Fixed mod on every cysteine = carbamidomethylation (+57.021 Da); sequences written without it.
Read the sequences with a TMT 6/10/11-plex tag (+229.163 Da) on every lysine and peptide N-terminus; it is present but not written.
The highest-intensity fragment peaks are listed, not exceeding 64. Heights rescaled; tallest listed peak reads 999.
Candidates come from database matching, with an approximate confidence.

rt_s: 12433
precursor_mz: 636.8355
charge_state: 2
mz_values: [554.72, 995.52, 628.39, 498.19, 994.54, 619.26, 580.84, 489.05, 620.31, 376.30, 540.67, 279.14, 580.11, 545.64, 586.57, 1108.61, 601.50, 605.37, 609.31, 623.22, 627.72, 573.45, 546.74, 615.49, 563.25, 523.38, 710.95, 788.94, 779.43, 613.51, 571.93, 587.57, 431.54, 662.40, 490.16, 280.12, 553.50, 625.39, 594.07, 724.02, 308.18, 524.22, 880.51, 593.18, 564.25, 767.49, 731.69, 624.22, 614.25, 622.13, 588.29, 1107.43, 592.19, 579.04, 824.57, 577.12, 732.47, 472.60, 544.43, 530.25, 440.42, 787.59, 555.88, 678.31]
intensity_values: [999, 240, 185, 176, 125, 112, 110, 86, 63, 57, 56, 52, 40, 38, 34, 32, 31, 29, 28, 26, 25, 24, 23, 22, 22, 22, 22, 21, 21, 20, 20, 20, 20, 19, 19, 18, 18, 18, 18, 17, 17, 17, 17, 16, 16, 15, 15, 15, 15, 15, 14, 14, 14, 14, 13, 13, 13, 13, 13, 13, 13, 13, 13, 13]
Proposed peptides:
1) YGINTTDIF (45%)
Neutral mass: 1271.656 Da
Peak annotations:
y2: 279.14
y3-H2O: 376.30
b3: 563.25
p-H2O 2+: 627.72
b7: 994.54

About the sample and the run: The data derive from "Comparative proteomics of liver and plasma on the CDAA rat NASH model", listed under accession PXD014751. The sample was taken from Rattus norvegicus. Cleaved with trypsin. Instrument: Orbitrap Fusion Lumos (fragmentation by CID). The fragment scans are low resolution (about ±0.5 m/z).